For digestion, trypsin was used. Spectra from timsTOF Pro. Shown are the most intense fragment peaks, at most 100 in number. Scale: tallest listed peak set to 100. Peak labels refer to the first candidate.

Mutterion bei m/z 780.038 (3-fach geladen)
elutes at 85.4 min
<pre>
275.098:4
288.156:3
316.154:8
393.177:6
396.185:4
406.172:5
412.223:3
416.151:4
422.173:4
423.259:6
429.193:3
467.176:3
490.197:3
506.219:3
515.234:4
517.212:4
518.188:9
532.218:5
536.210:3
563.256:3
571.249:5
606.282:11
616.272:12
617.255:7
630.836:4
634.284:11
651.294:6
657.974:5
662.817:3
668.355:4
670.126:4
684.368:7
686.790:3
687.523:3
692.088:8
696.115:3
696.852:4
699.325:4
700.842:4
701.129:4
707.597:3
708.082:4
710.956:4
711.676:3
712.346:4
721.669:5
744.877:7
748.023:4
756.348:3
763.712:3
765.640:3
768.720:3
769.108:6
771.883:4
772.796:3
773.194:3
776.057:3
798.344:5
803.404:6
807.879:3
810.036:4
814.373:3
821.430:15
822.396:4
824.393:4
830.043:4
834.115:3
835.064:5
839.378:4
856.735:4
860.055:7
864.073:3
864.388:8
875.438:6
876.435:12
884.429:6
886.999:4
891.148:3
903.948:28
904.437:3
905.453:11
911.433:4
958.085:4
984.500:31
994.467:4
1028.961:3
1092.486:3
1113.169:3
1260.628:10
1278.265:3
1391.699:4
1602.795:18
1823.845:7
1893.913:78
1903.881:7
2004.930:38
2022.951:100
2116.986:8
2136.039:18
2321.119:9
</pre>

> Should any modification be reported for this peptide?
No, there is none to report.

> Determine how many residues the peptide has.
Residues: 19.

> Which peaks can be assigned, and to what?
423.259	y3
684.368	y5
821.430	y6
984.500	y7
1260.628	y9
744.877	y11^2
1602.795	y12
875.438	y13^2
903.948	y14^2
1893.913	y15
2022.951	y16
2136.039	y17
316.154	b3
532.218	b5
2004.930	y16-H2O
288.156	a3
406.172	int. SGFN

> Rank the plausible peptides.
SDIESGFNVEYIYHNFYLK (confidence 0.99)

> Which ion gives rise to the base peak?
The peak at m/z 2022.951 is the ion y16, which here means the last 16 residues (ESGFNVEYIYHNFYLK), charge 1+.

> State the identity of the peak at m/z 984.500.
Ion y7 is the peak at m/z 984.500: the last 7 residues (YHNFYLK), charge 1+.

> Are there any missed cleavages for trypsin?
None.

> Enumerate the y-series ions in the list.
y3, y5, y6, y7, y9, y11, y12, y13, y14, y15, y16 and y17.